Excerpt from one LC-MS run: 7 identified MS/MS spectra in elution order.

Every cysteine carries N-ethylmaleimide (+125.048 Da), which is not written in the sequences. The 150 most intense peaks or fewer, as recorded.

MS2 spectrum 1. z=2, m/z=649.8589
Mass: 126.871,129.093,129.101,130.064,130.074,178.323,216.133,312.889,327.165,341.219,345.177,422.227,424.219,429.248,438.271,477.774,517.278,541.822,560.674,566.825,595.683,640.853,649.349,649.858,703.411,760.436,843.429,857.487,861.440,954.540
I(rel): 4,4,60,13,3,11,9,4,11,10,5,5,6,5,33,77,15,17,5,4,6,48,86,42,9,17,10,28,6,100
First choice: ESKPPGPPAPPPK (prob. 99%)
Modified residues: none
Theoretical neutral mass: 1297.7030 Da
Precursor mass error: +0.2 ppm
Matched intensity: 78%
Marked peaks:
- y1-H2O+, 129.10
- int SK, 216.13
- b3-H2O+, 327.17
- y3+, 341.22
- b3+, 345.18
- b4-H2O+, 424.22
- y9++, 429.25
- y4+, 438.27
- y10++, 477.77
- int PPGPPA, 517.28
- y11++, 541.82
- precursor-H2O++, 640.85
- precursor++, 649.86
- y7+, 703.41
- y8+, 760.44
- b9-H2O+, 843.43
- y9+, 857.49
- b9+, 861.44
- y10+, 954.54

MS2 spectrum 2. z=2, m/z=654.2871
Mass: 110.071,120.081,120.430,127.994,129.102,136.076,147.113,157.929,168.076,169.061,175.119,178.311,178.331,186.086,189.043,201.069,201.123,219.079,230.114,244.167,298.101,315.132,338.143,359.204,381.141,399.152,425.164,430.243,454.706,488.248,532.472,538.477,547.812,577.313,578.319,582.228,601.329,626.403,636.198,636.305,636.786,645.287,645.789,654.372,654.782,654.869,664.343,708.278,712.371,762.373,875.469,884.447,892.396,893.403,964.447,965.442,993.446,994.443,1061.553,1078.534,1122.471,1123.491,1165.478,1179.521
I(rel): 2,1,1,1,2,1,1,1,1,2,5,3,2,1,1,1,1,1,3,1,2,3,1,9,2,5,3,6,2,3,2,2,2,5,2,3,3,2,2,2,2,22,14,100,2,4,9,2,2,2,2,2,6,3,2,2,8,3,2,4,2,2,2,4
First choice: QGETCSFAPSR (prob. 99%)
Modified residues: only the fixed ones
Theoretical neutral mass: 1306.5612 Da
Precursor mass error: -1.2 ppm
Matched intensity: 38%
Marked peaks:
- imm. F, 120.08
- b2-H2O+, 168.08
- b2-NH3+, 169.06
- y1+, 175.12
- b2+, 186.09
- b3-NH3+, 298.10
- b3+, 315.13
- y3+, 359.20
- b4-NH3+, 399.15
- y4+, 430.24
- y5+, 577.31
- y5+ isotope, 578.32
- precursor-H2O++, 645.29
- precursor-H2O++ isotope, 645.79
- y6+, 664.34
- y7+, 892.40
- y7+ isotope, 893.40
- y8+, 993.45
- y8+ isotope, 994.44
- y9+, 1122.47
- y10+, 1179.52

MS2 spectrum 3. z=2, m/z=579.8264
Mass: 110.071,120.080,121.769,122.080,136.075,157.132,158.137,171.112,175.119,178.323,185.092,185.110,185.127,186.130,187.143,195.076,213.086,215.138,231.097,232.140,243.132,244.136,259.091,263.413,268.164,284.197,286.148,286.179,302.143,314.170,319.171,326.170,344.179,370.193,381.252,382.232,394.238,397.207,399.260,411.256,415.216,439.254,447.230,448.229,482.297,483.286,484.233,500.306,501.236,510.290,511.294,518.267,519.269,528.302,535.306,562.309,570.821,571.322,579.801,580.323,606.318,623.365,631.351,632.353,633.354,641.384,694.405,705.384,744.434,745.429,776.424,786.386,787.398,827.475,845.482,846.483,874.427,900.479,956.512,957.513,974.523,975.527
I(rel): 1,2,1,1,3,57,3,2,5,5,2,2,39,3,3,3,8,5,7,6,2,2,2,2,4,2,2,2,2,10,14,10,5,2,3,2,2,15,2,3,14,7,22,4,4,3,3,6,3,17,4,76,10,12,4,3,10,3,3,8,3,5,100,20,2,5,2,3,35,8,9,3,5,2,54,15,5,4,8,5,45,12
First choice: ALETLLAQSGR (prob. 99%)
Modified residues: none
Theoretical neutral mass: 1157.6404 Da
Precursor mass error: -1.9 ppm
Matched intensity: 85%
Marked peaks:
- a2+, 157.13
- a2+ isotope, 158.14
- y1+, 175.12
- b2+, 185.13
- b2+ isotope, 186.13
- int TL-CO, 187.14
- int ET-H2O, 213.09
- int TL, 215.14
- int ET, 231.10
- y2+, 232.14
- int LE, 243.13
- a3+, 286.18
- y3-NH3+, 302.14
- b3+, 314.17
- y3+, 319.17
- int LET-H2O, 326.17
- int LET, 344.18
- b4-H2O+, 397.21
- int TLLA, 399.26
- b4+, 415.22
- y4+, 447.23
- y4+ isotope, 448.23
- a5+, 500.31
- y5-NH3+, 501.24
- b5-H2O+, 510.29
- b5-H2O+ isotope, 511.29
- y5+, 518.27
- y5+ isotope, 519.27
- b5+, 528.30
- y10-H2O++, 535.31
- precursor-H2O++, 570.82
- precursor-H2O++ isotope, 571.32
- y6+, 631.35
- y6+ isotope, 632.35
- y6+ 2nd isotope, 633.35
- b6+, 641.38
- b7-H2O+, 694.41
- y7+, 744.43
- y8-H2O+, 827.48
- y8+, 845.48
- y8+ isotope, 846.48
- y9-H2O+, 956.51
- y9-H2O+ isotope, 957.51
- y9+, 974.52
- y9+ isotope, 975.53

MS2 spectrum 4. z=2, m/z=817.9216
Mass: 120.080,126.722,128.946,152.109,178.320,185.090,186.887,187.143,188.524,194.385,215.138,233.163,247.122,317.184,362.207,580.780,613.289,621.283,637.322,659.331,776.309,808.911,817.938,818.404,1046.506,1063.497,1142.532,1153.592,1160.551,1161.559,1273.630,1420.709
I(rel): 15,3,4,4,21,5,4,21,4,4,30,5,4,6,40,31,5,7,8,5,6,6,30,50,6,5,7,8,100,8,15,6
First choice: TLFLPSQNLSASNDK (prob. 90%)
Modified residues: none
Theoretical neutral mass: 1633.8312 Da
Precursor mass error: -1.5 ppm
Matched intensity: 64%
Marked peaks:
- imm. F, 120.08
- int PS, 185.09
- a2+, 187.14
- b2+, 215.14
- b3+, 362.21
- y11++, 580.78
- y6+, 621.28
- y12++, 637.32
- precursor-H2O++, 808.91
- y10+, 1063.50
- y11-H2O+, 1142.53
- y11+, 1160.55
- y11+ isotope, 1161.56
- y12+, 1273.63
- y13+, 1420.71

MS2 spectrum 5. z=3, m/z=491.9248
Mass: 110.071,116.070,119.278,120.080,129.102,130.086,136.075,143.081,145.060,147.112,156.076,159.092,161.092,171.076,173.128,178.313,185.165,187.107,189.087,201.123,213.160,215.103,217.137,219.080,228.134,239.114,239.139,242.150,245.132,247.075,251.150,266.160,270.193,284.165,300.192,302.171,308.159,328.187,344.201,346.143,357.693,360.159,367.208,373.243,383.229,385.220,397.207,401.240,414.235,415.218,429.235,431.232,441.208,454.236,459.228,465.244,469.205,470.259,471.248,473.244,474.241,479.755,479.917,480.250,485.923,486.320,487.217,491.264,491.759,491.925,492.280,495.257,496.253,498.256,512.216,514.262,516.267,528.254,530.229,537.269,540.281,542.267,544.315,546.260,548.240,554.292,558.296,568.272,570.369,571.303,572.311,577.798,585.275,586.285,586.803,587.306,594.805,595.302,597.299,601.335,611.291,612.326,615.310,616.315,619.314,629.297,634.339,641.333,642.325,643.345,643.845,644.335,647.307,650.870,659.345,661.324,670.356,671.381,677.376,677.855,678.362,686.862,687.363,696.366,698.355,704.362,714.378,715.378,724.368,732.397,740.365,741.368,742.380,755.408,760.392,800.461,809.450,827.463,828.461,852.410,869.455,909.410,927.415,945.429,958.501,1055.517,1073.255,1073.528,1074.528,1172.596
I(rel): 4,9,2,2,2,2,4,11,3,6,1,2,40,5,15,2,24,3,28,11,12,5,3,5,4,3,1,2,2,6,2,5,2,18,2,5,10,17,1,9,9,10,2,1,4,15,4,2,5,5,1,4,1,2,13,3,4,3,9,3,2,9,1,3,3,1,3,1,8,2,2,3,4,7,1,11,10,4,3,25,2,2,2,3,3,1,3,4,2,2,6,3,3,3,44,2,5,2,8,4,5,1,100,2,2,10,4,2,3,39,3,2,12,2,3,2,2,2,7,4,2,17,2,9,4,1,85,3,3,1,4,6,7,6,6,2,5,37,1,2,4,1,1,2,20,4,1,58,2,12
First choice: TSLVDMLVTETHK (prob. 99%)
Modified residues: none
Theoretical neutral mass: 1472.7545 Da
Precursor mass error: -1.3 ppm
Matched intensity: 79%
Marked peaks:
- imm. H, 110.07
- y1-H2O+, 129.10
- y1-NH3+, 130.09
- y1+, 147.11
- a2+, 161.09
- b2-H2O+, 171.08
- int SL-CO, 173.13
- int LV-CO, 185.17
- int VD-CO, 187.11
- b2+, 189.09
- int SL, 201.12
- int LV, 213.16
- int VD, 215.10
- int ML-CO, 217.14
- int DM-CO, 219.08
- int TH, 239.11
- int ML, 245.13
- int DM, 247.08
- y2-H2O+, 266.16
- int SLV, 300.19
- b3+, 302.17
- y5++, 308.16
- int LVD, 328.19
- int MLV, 344.20
- int VDM, 346.14
- y6++, 357.69
- int DML, 360.16
- y3-H2O+, 367.21
- a4+, 373.24
- b4-H2O+, 383.23
- y3+, 385.22
- b4+, 401.24
- y7++, 414.24
- int SLVD, 415.22
- y11+++, 429.24
- int LVDM, 459.23
- int TETH, 469.21
- y8++, 479.76
- precursor-H2O+++, 485.92
- precursor+++, 491.93
- y4-H2O+, 496.25
- b5-H2O+, 498.26
- y4+, 514.26
- b5+, 516.27
- y9++, 537.27
- y10-H2O++, 577.80
- y10++, 586.80
- y10++ isotope, 587.31
- y5-H2O+, 597.30
- y5+, 615.31
- y5+ isotope, 616.32
- a6+, 619.31
- b6-H2O+, 629.30
- y11-H2O++, 634.34
- y11++, 643.35
- y11++ isotope, 643.85
- b6+, 647.31
- y12-H2O++, 677.86
- y12-H2O++ isotope, 678.36
- y12++, 686.86
- y12++ isotope, 687.36
- y6-H2O+, 696.37
- y6+, 714.38
- y6+ isotope, 715.38
- a7+, 732.40
- b7-H2O+, 742.38
- b7+, 760.39
- y7-H2O+, 809.45
- y7+, 827.46
- y7+ isotope, 828.46
- y8+, 958.50
- y9-H2O+, 1055.52
- y9+, 1073.53
- y9+ isotope, 1074.53
- y10+, 1172.60

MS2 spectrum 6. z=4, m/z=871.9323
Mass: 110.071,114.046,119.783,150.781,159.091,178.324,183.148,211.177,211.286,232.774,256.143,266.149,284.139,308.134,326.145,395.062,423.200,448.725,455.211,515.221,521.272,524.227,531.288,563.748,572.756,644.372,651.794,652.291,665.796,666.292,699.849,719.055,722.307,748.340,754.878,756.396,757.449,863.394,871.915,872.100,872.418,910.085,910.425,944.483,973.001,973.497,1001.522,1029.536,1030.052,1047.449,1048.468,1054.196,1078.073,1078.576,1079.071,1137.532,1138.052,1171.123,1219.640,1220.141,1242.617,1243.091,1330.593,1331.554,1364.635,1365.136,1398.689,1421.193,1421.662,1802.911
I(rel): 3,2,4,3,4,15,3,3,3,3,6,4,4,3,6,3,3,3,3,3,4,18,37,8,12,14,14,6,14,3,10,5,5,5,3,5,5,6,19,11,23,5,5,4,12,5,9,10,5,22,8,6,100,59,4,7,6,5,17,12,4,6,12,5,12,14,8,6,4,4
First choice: TSHPSHTPSDPWPLSYRPTEPIEDILPTSAR (prob. 90%)
Modified residues: none
Theoretical neutral mass: 3483.7059 Da
Precursor mass error: -1.7 ppm
Matched intensity: 70%
Marked peaks:
- imm. H, 110.07
- imm. W, 159.09
- int PW-CO, 256.14
- y5++, 266.15
- int PW, 284.14
- b3-H2O+, 308.13
- b3+, 326.15
- b4+, 423.20
- int PIED, 455.21
- b10-H2O++, 515.22
- b10++, 524.23
- y5+, 531.29
- b11-H2O++, 563.75
- b11++, 572.76
- y6+, 644.37
- b12++, 665.80
- b12++ isotope, 666.29
- y19+++, 719.06
- b7+, 748.34
- y7+, 757.45
- b24+++, 910.09
- b24+++ isotope, 910.43
- y17++, 973.00
- y17++ isotope, 973.50
- y9+, 1001.52
- y18++, 1029.54
- b10+, 1047.45
- y19++, 1078.07
- y19++ isotope, 1078.58
- y19++ 2nd isotope, 1079.07
- b20++, 1137.53
- y20++, 1171.12
- y21++, 1219.64
- y21++ isotope, 1220.14
- b22++, 1242.62
- b12+, 1330.59
- b24++, 1364.64
- b24++ isotope, 1365.14
- b25++, 1421.19

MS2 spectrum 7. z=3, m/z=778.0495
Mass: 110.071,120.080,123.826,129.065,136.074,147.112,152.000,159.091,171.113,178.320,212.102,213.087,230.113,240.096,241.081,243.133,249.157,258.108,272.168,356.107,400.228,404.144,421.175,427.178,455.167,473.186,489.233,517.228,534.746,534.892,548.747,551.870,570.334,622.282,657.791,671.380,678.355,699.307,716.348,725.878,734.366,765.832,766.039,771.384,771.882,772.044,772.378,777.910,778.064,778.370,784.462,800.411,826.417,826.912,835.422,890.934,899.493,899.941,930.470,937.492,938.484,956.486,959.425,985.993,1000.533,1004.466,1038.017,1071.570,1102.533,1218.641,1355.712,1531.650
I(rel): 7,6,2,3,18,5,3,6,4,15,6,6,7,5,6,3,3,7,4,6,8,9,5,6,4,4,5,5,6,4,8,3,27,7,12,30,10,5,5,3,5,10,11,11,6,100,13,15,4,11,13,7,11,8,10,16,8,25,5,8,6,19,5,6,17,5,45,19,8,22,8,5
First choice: QEYLEQWHFATDLTGIQPR (prob. 99%)
Modified residues: none
Theoretical neutral mass: 2331.1284 Da
Precursor mass error: -0.7 ppm
Matched intensity: 77%
Marked peaks:
- imm. H, 110.07
- imm. F, 120.08
- imm. Y, 136.07
- imm. W, 159.09
- int GI, 171.11
- a2+, 230.11
- b2-H2O+, 240.10
- b2-NH3+, 241.08
- int LE, 243.13
- b2+, 258.11
- y2+, 272.17
- y3+, 400.23
- b3-NH3+, 404.14
- b3+, 421.18
- b4-NH3+, 517.23
- b8-H2O++, 548.75
- y5+, 570.33
- b9-H2O++, 622.28
- b10-H2O++, 657.79
- y6+, 671.38
- y12++, 678.36
- b12-H2O++, 765.83
- y13++, 771.38
- y13++ isotope, 771.88
- precursor-H2O+++, 772.04
- precursor-H2O+++ isotope, 772.38
- y7+, 784.46
- y14-H2O++, 826.42
- y14-H2O++ isotope, 826.91
- y14++, 835.42
- y15-H2O++, 890.93
- y8+, 899.49
- y15++, 899.94
- y16++, 956.49
- b7-H2O+, 959.43
- y9+, 1000.53
- y17++, 1038.02
- y10+, 1071.57
- y18++, 1102.53
- y11+, 1218.64
- y12+, 1355.71
- b12-NH3+, 1531.65

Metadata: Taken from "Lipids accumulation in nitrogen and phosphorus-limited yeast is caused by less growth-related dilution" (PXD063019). Organisms in this study: Yarrowia lipolytica and Rhodotorula toruloides. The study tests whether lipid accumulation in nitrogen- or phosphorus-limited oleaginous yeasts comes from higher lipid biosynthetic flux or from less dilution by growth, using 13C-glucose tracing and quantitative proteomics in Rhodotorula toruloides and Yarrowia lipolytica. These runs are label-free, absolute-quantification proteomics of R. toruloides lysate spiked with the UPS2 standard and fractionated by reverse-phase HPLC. Enzyme used for proteolysis: trypsin. Fragmentation = HCD.